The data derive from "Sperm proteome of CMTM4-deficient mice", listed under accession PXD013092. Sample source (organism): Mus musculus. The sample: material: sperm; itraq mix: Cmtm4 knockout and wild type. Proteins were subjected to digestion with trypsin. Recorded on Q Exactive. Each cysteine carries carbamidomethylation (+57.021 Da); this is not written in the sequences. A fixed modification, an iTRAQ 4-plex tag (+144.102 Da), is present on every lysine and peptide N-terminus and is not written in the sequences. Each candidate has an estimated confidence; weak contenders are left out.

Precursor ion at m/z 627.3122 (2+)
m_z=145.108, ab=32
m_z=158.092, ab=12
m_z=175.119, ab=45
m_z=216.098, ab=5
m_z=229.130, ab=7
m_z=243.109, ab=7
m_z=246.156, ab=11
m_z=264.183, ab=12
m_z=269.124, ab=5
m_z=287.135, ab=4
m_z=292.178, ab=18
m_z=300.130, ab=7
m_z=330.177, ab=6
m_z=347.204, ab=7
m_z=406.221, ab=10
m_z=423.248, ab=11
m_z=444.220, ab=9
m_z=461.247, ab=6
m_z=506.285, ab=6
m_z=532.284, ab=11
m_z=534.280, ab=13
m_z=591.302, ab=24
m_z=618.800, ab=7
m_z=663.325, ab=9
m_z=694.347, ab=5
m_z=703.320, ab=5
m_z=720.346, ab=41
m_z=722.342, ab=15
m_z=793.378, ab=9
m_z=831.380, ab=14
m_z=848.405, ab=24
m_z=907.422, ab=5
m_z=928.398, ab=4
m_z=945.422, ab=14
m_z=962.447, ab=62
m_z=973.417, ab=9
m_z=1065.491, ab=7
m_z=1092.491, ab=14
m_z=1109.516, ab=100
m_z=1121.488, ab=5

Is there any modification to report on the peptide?
No modifications to list.

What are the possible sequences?
FNQGMANTAR (confidence 0.99)

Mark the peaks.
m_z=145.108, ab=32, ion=cleaved tag
m_z=158.092, ab=12, ion=y1-NH3
m_z=175.119, ab=45, ion=y1
m_z=216.098, ab=5, ion=NT internal
m_z=229.130, ab=7, ion=y2-NH3
m_z=243.109, ab=7, ion=NQ internal
m_z=246.156, ab=11, ion=y2
m_z=264.183, ab=12, ion=a1
m_z=269.124, ab=5, ion=ANT-H2O internal
m_z=287.135, ab=4, ion=ANT internal
m_z=292.178, ab=18, ion=b1
m_z=300.130, ab=7, ion=NQG internal
m_z=330.177, ab=6, ion=y3-NH3
m_z=347.204, ab=7, ion=y3
m_z=406.221, ab=10, ion=b2
m_z=423.248, ab=11, ion=unknown
m_z=444.220, ab=9, ion=y4-NH3
m_z=461.247, ab=6, ion=y4
m_z=506.285, ab=6, ion=a3
m_z=532.284, ab=11, ion=y5
m_z=534.280, ab=13, ion=b3
m_z=591.302, ab=24, ion=b4
m_z=618.800, ab=7, ion=precursor-NH3²⁺
m_z=663.325, ab=9, ion=y6
m_z=694.347, ab=5, ion=a5
m_z=703.320, ab=5, ion=y7-NH3
m_z=720.346, ab=41, ion=y7
m_z=722.342, ab=15, ion=b5
m_z=793.378, ab=9, ion=b6
m_z=831.380, ab=14, ion=y8-NH3
m_z=848.405, ab=24, ion=y8
m_z=907.422, ab=5, ion=b7
m_z=928.398, ab=4, ion=unknown
m_z=945.422, ab=14, ion=y9-NH3
m_z=962.447, ab=62, ion=y9
m_z=973.417, ab=9, ion=unknown
m_z=1065.491, ab=7, ion=unknown
m_z=1092.491, ab=14, ion=unknown
m_z=1109.516, ab=100, ion=unknown
m_z=1121.488, ab=5, ion=unknown

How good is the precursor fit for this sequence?
The theoretical value, m/z 627.3125, yields a relative error of -0.5 ppm.

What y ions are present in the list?
y1, y2, y3, y4, y5, y6, y7, y8 and y9.

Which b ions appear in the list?
b1, b2, b3, b4, b5, b6 and b7.

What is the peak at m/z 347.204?
What appears at m/z 347.204 is y3, namely the last 3 residues (TAR), charge 1+.